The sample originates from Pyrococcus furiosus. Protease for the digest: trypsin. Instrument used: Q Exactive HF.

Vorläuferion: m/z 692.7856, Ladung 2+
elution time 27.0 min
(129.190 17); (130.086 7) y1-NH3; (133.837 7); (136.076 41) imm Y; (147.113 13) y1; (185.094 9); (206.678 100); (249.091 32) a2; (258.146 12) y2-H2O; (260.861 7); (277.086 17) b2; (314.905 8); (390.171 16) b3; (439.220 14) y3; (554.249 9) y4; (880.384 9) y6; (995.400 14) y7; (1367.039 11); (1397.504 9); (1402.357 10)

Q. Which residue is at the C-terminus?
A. K (lysine).

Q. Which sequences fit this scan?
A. M[Oxidation]EIDYYDYEK (very strong)